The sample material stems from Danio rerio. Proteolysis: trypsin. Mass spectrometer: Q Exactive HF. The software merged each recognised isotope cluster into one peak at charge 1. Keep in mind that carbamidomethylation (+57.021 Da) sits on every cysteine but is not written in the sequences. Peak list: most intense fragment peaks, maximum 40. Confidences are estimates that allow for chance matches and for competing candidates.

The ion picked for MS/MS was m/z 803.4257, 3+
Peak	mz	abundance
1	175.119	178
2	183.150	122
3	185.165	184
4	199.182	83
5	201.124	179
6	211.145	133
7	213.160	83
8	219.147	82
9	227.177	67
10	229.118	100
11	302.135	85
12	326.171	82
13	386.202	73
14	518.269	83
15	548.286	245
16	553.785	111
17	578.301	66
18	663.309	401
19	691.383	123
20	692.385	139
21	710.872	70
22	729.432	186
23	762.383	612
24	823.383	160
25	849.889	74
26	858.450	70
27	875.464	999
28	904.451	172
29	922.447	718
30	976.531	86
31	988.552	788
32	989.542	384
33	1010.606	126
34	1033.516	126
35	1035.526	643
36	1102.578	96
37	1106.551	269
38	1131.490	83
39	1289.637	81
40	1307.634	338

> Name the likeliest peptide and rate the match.
[Gln->pyro-Glu]-QLLHSCTVIASNILLVDEIMR
Posterior probability: 0.99
Alternative assignments: n/a

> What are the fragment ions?
y1 = 175.119, y4 = 548.286, y5 = 663.309, y6 = 762.383, y7 = 875.464, y8 = 988.552, b7 = 823.383, b8 = 922.447, b9 = 1035.526, b9²⁺ = 518.269, b10 = 1106.551, b10²⁺ = 553.785, b12 = 1307.634, b13²⁺ = 710.872, y7-NH3 = 858.450, b8-H2O = 904.451, b12-H2O = 1289.637, int VI-CO = 185.165, int LL-CO = 199.182, int TV = 201.124, int VI = 213.160, int LL = 227.177, int IASN = 386.202

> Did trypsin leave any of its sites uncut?
Missed sites: 0.